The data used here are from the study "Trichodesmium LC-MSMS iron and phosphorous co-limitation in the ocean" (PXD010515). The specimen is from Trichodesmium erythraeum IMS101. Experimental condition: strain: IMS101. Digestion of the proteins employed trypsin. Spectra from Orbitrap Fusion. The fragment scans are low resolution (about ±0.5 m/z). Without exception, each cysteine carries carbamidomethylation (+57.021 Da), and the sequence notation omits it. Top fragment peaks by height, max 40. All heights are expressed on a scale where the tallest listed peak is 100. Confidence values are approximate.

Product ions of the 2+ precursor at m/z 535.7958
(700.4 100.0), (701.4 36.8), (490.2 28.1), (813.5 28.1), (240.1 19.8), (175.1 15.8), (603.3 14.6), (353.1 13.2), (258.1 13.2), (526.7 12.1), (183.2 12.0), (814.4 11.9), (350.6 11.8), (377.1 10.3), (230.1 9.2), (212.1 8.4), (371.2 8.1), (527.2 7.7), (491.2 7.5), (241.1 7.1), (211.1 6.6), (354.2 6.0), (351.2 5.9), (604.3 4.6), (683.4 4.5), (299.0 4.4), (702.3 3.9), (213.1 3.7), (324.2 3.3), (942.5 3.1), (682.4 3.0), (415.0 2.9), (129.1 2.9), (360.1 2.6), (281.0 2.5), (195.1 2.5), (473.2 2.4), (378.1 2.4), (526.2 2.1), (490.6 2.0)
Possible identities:
1. QELPILSDR, probability 99%
Molecular formula: C46H79N13O16; Error: +0.3 ppm; Explained intensity: 80%; Bonds covered: 7 of 8; From protein: Cytochrome b559 subunit alpha (psbE, Q10YT0); Taxon: Trichodesmium erythraeum; Neutral mass: 1069.577 Da; Order taken from the database: S7-D8
Interpreted peaks: 175.1 y1; 377.1 y3; 490.2 y4; 603.3 y5; 700.4 y6; 350.6 y6(2+); 813.5 y7; 942.5 y8; 258.1 b2; 371.2 b3; 360.1 y3-NH3; 473.2 y4-NH3; 682.4 y6-H2O; 683.4 y6-NH3; 240.1 b2-H2O; 353.1 b3-H2O; 230.1 a2; 526.7 prec-H2O(2+); 378.1 y3 isotope; 604.3 y5 isotope; 701.4 y6 isotope; 814.4 y7 isotope